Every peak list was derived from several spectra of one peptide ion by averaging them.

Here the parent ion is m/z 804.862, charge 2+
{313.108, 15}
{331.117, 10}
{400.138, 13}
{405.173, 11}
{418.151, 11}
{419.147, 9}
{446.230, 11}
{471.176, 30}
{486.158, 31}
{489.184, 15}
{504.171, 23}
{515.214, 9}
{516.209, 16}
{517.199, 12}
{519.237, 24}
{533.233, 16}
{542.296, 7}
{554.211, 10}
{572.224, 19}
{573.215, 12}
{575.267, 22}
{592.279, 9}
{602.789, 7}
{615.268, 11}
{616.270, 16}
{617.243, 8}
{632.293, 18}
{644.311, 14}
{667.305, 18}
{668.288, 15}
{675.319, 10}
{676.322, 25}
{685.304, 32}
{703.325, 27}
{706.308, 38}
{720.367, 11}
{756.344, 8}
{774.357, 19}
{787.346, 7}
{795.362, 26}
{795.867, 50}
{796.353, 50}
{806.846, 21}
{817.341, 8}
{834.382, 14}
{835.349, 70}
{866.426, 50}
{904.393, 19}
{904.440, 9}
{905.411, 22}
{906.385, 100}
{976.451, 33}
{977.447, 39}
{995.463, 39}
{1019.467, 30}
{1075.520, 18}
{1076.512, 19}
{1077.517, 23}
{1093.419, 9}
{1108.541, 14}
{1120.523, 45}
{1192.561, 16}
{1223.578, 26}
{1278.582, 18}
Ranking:
- DSQSATLAEMEEAAR [near certain, 99%]
Modified residues: none; Calculated mass: 1607.7097 Da
Ion assignments: 313.108 (b3-18); 331.117 (b3); 400.138 (b4-18); 418.151 (b4); 446.230 (y4); 471.176 (b5-18); 489.184 (b5); 572.224 (b6-18); 575.267 (y5); 685.304 (b7-18); 706.308 (y6); 756.344 (b8-18); 774.357 (b8); 817.341 (y7-18); 835.349 (y7); 906.385 (y8); 1019.467 (y9); 1120.523 (y10); 1278.582 (y12)

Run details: Sample origin: Zea mays. Ions fragmented via CID.